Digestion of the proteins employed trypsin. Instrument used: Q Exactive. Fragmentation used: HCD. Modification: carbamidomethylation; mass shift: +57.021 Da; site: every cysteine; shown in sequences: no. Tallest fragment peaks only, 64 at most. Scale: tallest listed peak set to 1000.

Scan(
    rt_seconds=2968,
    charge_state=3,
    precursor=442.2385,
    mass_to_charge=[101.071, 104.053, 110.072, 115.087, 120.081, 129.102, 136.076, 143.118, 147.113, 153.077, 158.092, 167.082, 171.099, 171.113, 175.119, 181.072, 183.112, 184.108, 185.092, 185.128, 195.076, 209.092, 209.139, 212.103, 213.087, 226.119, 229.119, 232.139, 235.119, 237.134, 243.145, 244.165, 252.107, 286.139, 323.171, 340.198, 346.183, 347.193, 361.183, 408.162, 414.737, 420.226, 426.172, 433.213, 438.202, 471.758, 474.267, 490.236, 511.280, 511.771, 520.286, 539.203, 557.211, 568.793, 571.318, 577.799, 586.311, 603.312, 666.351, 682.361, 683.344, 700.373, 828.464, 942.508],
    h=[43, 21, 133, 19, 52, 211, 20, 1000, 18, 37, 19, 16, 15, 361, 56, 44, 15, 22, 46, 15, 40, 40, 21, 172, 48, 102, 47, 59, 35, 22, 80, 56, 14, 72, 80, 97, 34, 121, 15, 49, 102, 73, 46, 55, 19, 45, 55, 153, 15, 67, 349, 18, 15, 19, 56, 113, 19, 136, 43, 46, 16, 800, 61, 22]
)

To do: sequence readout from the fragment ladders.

With a charge of 3+, the precursor at m/z 442.2385 amounts to 1323.694 Da as a neutral molecule.

y series from the C-terminal end, starting value H2O + H+ (19.018):
y1 175.119: +156.101 = R
y2 232.139: +57.020 = G
y3 346.183: +114.044 = N
y4 433.213: +87.030 = S
y5 490.236: +57.023 = G
y6 603.312: +113.076 = L/I
y7 700.373: +97.061 = P
y8 828.464: +128.091 = K
y9 942.508: +114.044 = N
From the final y ion to the full peptide (MH+): 382.19 = a stretch of undetermined residues

Take a proton (1.007) as the start and read the b series from the N-terminus:
b2 171.113: +170.106 = a gap that may be A + V, or G + L/I (this step gives no order)
b3 286.139: +115.026 = D

Across the two ladders, b 286.139 to the complement of y 942.508: 97.06 = P

Partial sequence: [170.106 Da]DPNKPLGSNGR. Leu and Ile weigh the same, so both are written L.

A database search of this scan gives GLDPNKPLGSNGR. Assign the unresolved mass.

The gap of 170.106 is GL, calculated 170.106.
Peptide mass: 1323.690 Da (calculated).

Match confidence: very high
Marked peaks:
- 143.118: a2
- 158.092: y1-NH3
- 171.113: b2
- 175.119: y1
- 184.108: internal-PN-CO
- 185.092: internal-DP-CO
- 212.103: internal-PN
- 213.087: internal-DP
- 229.119: internal-LD
- 232.139: y2
- 243.145: internal-NK
- 286.139: b3
- 340.198: internal-PNK
- 346.183: y3
- 347.193: y10+++
- 414.737: y8++
- 433.213: y4
- 471.758: y9++
- 490.236: y5
- 511.280: y10-H2O++
- 511.771: y10-NH3++
- 520.286: y10++
- 568.793: y11-H2O++
- 577.799: y11++
- 603.312: y6
- 682.361: y7-H2O
- 683.344: y7-NH3
- 700.373: y7
- 828.464: y8
- 942.508: y9